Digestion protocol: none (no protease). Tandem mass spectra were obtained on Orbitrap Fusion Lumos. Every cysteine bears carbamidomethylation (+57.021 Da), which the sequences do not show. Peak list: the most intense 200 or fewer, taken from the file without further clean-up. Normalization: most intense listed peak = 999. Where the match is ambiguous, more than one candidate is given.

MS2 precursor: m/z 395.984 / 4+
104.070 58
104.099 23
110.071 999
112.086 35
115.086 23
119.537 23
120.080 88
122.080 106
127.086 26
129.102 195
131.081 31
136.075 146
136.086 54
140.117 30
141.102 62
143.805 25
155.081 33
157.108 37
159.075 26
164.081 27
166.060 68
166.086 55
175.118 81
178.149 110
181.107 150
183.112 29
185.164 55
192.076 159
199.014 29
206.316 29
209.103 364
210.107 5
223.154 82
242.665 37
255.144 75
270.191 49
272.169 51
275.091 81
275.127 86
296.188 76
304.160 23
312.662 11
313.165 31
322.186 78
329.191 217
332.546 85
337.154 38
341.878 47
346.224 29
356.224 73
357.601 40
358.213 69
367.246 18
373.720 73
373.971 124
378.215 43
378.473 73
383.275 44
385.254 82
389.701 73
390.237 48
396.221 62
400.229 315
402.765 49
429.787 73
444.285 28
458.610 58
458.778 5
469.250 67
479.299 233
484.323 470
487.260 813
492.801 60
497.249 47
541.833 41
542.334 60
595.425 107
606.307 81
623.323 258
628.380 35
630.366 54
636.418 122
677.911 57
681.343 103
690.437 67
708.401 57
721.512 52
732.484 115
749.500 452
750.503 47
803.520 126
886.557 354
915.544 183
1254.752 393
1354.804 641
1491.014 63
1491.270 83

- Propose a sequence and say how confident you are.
  AHILRVLPGHSAGPR
Conf.: very strong
Also possible: none found

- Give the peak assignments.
  imm H at 110.071, imm R-17 at 112.086, internal-PG-28 at 127.086, internal-SA-28 at 131.081, internal-PG at 155.081, y1-18 at 157.108, internal-SA at 159.075, y1 at 175.118, a2 at 181.107, b2 at 209.103, b2 isotope at 210.107, y2-17 at 255.144, internal-LR at 270.191, y2 at 272.169, b5^2 at 296.188, y6^2 at 312.662, b3 at 322.186, y3 at 329.191, internal-ILR at 383.275, y8^2 at 389.701, y4 at 400.229, y5-18 at 469.250, b9^2 at 479.299, y5 at 487.260, y6-18 at 606.307, y12^2 at 630.366, y7 at 681.343, b6 at 690.437, b7 at 803.520, y13-18 at 1354.804

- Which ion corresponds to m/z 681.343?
  Ion y7 is the peak at m/z 681.343: the last 7 residues (GHSAGPR), charge 1+.